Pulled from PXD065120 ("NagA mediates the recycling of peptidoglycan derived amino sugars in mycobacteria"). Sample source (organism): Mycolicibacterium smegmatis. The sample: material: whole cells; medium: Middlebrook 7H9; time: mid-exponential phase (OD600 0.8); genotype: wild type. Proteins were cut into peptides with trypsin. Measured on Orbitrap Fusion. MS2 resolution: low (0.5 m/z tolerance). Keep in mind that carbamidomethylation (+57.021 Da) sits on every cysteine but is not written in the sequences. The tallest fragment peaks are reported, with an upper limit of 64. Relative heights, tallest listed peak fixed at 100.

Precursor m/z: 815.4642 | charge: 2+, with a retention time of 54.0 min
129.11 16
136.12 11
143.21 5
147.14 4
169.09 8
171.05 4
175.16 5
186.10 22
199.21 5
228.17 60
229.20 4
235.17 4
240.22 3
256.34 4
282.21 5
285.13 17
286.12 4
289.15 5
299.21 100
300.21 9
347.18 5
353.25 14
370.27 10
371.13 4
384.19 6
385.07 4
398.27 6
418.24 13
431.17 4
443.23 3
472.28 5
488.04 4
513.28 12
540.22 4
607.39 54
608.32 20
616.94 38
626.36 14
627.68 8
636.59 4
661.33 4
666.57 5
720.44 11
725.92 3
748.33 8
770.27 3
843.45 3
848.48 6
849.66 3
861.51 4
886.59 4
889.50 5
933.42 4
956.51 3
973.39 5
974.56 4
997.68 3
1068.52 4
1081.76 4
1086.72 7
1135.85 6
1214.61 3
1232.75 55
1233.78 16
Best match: LNAVPGTEKLPYSLK
Conf.: very high
Chemical formula: C75H124N18O22; Error: +0.1 ppm; Protein match: Aconitate hydratase A (acnA, A0QX20); Species: Mycolicibacterium smegmatis; Residues the ladder does not order: L1-N2, P5-E8, P11-Y12, S13-L14
Peaks accounted for: {"147.14": "y1", "347.18": "y3", "607.39": "y5", "720.44": "y6", "848.48": "y7", "1232.75": "y11", "616.94": "y11++", "666.57": "y12++", "228.17": "b2", "299.21": "b3", "398.27": "b4", "129.11": "y1-H2O", "282.21": "b3-NH3", "370.27": "a4", "136.12": "Y immonium", "608.32": "y5 isotope", "849.66": "y7 isotope", "1233.78": "y11 isotope"}